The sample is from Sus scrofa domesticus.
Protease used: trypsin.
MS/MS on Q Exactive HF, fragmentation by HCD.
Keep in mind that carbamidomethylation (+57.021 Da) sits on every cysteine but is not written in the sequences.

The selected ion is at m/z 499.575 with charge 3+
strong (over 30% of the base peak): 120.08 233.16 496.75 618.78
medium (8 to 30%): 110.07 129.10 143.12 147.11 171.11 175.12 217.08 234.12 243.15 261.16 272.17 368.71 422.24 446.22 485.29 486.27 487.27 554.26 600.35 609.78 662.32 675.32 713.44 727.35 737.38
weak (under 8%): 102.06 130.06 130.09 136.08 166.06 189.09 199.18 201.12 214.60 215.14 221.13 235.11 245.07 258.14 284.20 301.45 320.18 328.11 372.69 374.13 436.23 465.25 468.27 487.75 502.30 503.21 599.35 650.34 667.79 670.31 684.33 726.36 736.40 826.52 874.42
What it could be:
1. FLEDTFGSDGRPR, probability 99%
Mods: none
Molecular formula: C65H97N19O22
Monoisotopic mass: 1495.7056 Da
Bonds covered: 9 of 12
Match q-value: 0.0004
Observed mass: 1495.703 Da
Ions assigned: [(102.06, "E immonium"), (120.08, "F immonium"), (175.12, "y1"), (189.09, "internal-DT-CO"), (217.08, "internal-DT"), (233.16, "a2"), (243.15, "y4^2+"), (245.07, "internal-ED"), (261.16, "b2"), (272.17, "y2"), (372.69, "y7^2+"), (446.22, "y8^2+"), (485.29, "y4"), (496.75, "y9^2+"), (554.26, "y10^2+"), (609.78, "y11-H2O^2+"), (618.78, "y11^2+"), (675.32, "y12^2+"), (726.36, "y7-H2O"), (727.35, "y7-NH3"), (874.42, "y8-NH3")]